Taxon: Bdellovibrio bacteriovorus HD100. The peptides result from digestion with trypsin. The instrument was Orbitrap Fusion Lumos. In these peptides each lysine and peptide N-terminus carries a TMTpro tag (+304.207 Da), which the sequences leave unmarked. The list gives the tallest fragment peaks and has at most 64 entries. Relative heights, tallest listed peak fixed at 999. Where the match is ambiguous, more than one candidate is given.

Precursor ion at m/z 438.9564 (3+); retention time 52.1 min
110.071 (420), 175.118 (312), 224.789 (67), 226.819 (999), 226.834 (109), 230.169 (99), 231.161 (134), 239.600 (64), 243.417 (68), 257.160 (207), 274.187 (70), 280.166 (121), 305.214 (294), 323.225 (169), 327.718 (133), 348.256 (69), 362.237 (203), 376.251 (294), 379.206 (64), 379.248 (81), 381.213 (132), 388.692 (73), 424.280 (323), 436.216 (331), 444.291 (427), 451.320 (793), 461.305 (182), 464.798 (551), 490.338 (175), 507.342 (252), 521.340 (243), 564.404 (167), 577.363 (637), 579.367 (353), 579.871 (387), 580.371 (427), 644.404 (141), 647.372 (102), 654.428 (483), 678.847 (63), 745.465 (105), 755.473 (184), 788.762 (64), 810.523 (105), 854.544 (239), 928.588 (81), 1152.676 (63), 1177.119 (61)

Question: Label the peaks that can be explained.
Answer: 175.118 y1+ +R, 274.187 y2+ +V, 444.291 y4+ +GI, 654.428 y6+ +PI, 327.718 y6++, 755.473 y7+ +T, 854.544 y8+ +V, 231.161 b1++ +R, 928.588 b6+, 464.798 b6++, 521.340 b7++ +I, 257.160 y2-NH3+, 644.404 b3-NH3+, 305.214 cleaved tag

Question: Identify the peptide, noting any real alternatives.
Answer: RVTPIGIVR - confident

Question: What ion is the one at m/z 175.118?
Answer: The peak at m/z 175.118 is y1+: the last residue (R), charge 1+.

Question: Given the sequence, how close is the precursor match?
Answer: The theoretical m/z is 438.9562, which gives an error of +0.4 ppm.